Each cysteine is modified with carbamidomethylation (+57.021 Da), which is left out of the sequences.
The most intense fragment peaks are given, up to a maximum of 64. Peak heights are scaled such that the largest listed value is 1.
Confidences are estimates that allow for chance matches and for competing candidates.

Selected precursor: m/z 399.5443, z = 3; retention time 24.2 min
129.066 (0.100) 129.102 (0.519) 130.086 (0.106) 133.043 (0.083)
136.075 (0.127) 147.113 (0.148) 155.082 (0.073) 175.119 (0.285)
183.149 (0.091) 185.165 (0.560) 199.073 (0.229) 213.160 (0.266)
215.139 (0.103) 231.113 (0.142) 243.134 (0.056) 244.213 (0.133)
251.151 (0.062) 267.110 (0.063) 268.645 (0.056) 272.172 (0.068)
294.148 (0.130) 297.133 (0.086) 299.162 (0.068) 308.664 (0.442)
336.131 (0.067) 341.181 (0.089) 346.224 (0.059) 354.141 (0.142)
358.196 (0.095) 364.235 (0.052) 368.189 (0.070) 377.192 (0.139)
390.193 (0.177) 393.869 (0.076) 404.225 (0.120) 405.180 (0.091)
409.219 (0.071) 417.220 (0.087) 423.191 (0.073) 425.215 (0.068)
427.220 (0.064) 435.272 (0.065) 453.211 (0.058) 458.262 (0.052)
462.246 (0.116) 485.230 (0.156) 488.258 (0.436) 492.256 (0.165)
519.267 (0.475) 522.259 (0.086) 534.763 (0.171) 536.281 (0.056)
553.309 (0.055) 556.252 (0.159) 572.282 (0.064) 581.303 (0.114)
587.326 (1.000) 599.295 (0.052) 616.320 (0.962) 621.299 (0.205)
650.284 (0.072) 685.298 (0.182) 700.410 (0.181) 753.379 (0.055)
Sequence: KVSEHPGWTR
Estimated confidence: firm
Modified residues: none | Elemental formula: C53H81N17O15 | Precursor mass error: +1.1 ppm | Measured neutral mass: 1195.611 Da | Stretches of unproven order: S3-E4, W8-T9
Peaks accounted for: 175.119 y_1, 308.664 y_5^2, 336.131 internal-SEH-18, 354.141 internal-SEH, 368.189 b_7^2, 377.192 y_6^2, 393.869 precursor-17^3, 427.220 b_4-17, 453.211 internal-VSEH, 462.246 y_3, 485.230 y_8^2, 519.267 y_4, 534.763 y_9^2, 553.309 a_5, 581.303 b_5, 599.295 y_5-17, 616.320 y_5, 753.379 y_6
Another precursor seems to contribute: VLVAQNR, 2+, precursor 400.24. Ions: 213.160 b_2, 417.220 y_3, 488.258 y_4, 587.326 y_5, 700.410 y_6

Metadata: The biological material was derived from Entamoeba histolytica HM-1:IMSS. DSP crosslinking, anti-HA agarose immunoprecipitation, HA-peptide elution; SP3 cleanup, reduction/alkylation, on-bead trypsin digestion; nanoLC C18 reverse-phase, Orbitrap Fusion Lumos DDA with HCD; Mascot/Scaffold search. Sample conditions: strain: HM-1:IMSS; material: trophozoites; genotype: empty vector (pEhEx-HA mock); treatment: DSP crosslinking; medium: BIS medium; extract: anti-HA co-immunoprecipitation eluate. The sample was digested using trypsin. The data come from Orbitrap Fusion Lumos.